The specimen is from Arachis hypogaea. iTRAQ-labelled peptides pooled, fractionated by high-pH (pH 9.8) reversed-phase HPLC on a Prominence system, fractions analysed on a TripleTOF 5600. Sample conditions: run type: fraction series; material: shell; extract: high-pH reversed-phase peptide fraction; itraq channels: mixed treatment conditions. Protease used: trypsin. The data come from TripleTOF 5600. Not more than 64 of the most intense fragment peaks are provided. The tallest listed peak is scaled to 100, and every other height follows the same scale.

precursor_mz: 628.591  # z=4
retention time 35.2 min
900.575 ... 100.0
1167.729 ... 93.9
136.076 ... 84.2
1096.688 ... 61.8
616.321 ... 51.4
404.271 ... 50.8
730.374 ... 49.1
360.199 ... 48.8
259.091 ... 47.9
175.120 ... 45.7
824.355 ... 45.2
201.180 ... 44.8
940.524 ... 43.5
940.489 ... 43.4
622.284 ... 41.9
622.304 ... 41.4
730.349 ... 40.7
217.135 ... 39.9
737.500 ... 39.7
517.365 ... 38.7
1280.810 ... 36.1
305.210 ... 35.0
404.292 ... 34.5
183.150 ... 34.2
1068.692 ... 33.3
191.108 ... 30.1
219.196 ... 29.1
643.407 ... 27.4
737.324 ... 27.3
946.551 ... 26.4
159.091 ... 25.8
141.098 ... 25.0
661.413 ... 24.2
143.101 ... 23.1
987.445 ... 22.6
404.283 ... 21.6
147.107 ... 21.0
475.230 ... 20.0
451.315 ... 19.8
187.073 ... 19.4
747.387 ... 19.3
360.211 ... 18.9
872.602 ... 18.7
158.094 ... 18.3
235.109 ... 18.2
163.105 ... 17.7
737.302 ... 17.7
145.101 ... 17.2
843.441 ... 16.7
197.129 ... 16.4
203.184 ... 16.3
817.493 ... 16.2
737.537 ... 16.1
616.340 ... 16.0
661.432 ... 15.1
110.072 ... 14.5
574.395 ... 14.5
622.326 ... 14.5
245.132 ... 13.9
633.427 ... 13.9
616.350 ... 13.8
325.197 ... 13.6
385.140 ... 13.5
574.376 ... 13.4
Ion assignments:
* 175.120 = y1 +R
* 360.199 = y3 +QG
* 475.230 = y4 +D
* 622.304 = y5 +F
* 737.324 = y6 +N(+0.98)
* 824.355 = y7 +S
* 737.500 = b1 +(+304.21)-K(+304.21)
* 900.575 = b2 +Y
* 1096.688 = b4 +PV
* 1167.729 = b5 +A
* 1280.810 = b6 +L
* 158.094 = y1-NH3
* 136.076 = imm Y
* 305.210 = cleaved tag
Putative IDs: {"(+304.21)-K(+304.21)YPVALPFYSN(+0.98)FDQGR": "98%"}
Modified residues: an iTRAQ 8-plex tag on the N-terminus, an iTRAQ 8-plex tag on K1 and deamidation on N11
Matched intensity: 35%
Cleavages seen: 11 of 15